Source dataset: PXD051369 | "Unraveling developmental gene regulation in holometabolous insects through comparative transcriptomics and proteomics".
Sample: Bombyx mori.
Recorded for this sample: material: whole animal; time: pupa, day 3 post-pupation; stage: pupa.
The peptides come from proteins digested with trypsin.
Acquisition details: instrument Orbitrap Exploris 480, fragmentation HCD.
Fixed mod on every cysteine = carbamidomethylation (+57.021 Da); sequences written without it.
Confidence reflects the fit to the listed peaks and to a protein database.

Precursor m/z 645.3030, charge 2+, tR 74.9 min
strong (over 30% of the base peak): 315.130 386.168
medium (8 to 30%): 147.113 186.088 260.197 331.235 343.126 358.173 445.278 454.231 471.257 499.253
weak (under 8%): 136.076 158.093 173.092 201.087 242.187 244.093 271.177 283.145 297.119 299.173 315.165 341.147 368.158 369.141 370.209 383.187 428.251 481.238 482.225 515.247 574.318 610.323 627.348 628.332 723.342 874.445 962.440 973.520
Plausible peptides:
1. FYQQWENFK, 90%
Modified residues: none; Elemental formula: C63H80N14O16; Monoisotopic mass: 1288.5877 Da; Mass error: +2.9 ppm; Matched intensity: 7%; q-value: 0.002; Organism: Bombyx mori; Precursor neutral mass: 1288.591 Da; Order taken from the database: F1-Q4, W5-F8
Annotated peaks: 136.076 immonium Y; 147.113 y1; 283.145 a2; 481.238 y7-H2O²⁺; 723.342 y5; 962.440 y7-NH3